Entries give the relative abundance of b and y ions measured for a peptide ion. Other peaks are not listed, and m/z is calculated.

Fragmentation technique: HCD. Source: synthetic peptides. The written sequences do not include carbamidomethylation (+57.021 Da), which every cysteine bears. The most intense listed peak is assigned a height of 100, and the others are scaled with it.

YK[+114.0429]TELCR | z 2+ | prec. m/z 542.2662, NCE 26
175.119(4) y1
335.150(5) y2
406.208(20) b2
448.234(8) y3
460.735(17) y6^2+
507.256(5) b3
577.276(14) y4
636.299(2) b4
678.324(100) y5
749.383(2) b5
909.413(1) b6
920.462(9) y6

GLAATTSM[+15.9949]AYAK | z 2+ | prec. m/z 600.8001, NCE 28
147.113(11) y1
171.113(61) b2
218.150(14) y2
242.150(90) b3
313.187(22) b4
381.213(10) y3
394.186(3) y7^2+
414.235(12) b5
444.710(12) y8^2+
452.250(8) y4
480.229(3) y9^2+
515.282(3) b6
515.747(3) y10^2+
572.289(2) y11^2+
599.286(8) y5
686.318(40) y6
787.365(63) y7
888.413(100) y8
959.450(63) y9
983.450(5) b10
1030.487(44) y10

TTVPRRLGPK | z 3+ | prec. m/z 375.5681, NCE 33
147.113(2) y1
203.103(6) b2
244.166(3) y2
301.187(3) y3
356.217(2) b6^2+
412.267(25) y7^2+
414.271(2) y4
441.269(11) b8^2+
461.801(50) y8^2+
489.796(4) b9^2+
512.325(100) y9^2+
570.372(2) y5
823.526(3) y7

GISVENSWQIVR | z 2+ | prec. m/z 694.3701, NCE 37
171.113(64) b2
175.119(60) y1
258.145(68) b3
274.187(33) y2
357.213(1) b4
387.271(31) y3
515.330(36) y4
701.409(38) y5
788.441(45) y6
902.484(81) y7
1031.527(100) y8
1130.595(22) y9
1217.627(43) y10

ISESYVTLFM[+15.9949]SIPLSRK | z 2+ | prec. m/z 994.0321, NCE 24
390.246(7) y3
580.261(7) b5
600.383(100) y5
654.871(5) y11^2+
679.330(7) b6
704.405(4) y12^2+
713.467(5) y6
780.377(7) b7
785.937(5) y13^2+
800.499(13) y7
829.453(18) y14^2+
893.461(9) b8
893.974(13) y15^2+
937.490(15) y16^2+
947.534(15) y8
1040.530(7) b9
1094.603(33) y9
1187.565(4) b10
1207.687(16) y10
1274.597(5) b11
1308.734(33) y11
1387.681(5) b12
1407.803(15) y12

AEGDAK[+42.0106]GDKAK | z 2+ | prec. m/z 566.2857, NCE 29
147.113(17) y1
201.087(69) b2
218.150(16) y2
258.108(6) b3
346.245(26) y3
373.135(19) b4
380.222(15) y7^2+
437.735(5) y8^2+
444.173(4) b5
466.246(93) y9^2+
518.293(45) y5
530.767(36) y10^2+
614.278(3) b6
688.399(28) y6
759.436(40) y7
786.326(5) b8
874.463(11) y8
931.484(100) y9
985.458(13) b10

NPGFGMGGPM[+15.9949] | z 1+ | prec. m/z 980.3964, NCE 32
166.053(8) y1
212.103(17) b2
263.106(100) y2
269.124(10) b3
320.127(34) y3
377.149(34) y4
416.193(4) b4
473.214(9) b5
508.189(10) y5
565.211(15) y6
604.255(17) b6
661.276(8) b7
712.279(7) y7
718.298(12) b8
769.301(5) y8
866.354(28) y9

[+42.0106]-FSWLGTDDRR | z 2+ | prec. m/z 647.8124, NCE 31
175.119(30) y1
277.118(9) b2
331.220(100) y2
331.664(2) y5^2+
360.175(9) y6^2+
416.717(12) y7^2+
446.247(22) y3
463.198(41) b3
509.757(16) y8^2+
553.273(30) y9^2+
561.274(2) y4
576.282(20) b4
633.303(7) b5
662.322(2) y5
719.343(14) y6
734.351(2) b6
832.427(5) y7
1120.506(5) b9